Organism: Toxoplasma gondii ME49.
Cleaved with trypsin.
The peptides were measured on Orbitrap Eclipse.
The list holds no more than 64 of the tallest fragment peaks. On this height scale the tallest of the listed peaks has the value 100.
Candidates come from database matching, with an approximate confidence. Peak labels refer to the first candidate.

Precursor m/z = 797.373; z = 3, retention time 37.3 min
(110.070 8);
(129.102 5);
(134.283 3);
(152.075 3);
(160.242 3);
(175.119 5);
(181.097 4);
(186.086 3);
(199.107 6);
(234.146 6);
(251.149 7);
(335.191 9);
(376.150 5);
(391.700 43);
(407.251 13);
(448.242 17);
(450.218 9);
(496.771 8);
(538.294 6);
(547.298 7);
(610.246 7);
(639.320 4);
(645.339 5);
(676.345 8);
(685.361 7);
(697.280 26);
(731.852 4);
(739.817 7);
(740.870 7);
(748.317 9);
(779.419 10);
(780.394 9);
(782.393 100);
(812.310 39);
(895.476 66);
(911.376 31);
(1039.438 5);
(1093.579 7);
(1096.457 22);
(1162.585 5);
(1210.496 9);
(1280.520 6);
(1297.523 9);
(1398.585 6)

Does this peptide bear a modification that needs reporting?
Yes. Present: carbamidomethylation on C17.

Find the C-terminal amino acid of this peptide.
K = lysine.

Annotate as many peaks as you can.
234.146 = y2+ | 335.191 = y3+ | 450.218 = y4+ | 610.246 = y5+ | 697.280 = y6+ | 812.310 = y7+ | 911.376 = y8+ | 1039.438 = y9+ | 1096.457 = y10+ | 1210.496 = y11+ | 1297.523 = y12+ | 1398.585 = y13+ | 748.317 = y14++ | 251.149 = b2+ | 407.251 = b3+ | 782.393 = b6+ | 391.700 = b6++ | 895.476 = b7+ | 448.242 = b7++ | 496.771 = b8++ | 1093.579 = b9+ | 547.298 = b9++ | 676.345 = b12++ | 129.102 = y1-H2O+ | 1280.520 = y12-NH3+ | 538.294 = b9-H2O++ | 1162.585 = b10-H2O+ | 639.320 = b11-NH3++ | 731.852 = b13-NH3++ | 181.097 = int(PT-H2O) | 186.086 = int(GQ) | 199.107 = int(PT) | 376.150 = int(PYD) | 110.070 = immonium H

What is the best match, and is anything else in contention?
HLRPYDIPTSNGQVDSC[+57.0215]DTSK (confidence 0.99)

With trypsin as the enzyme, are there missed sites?
No.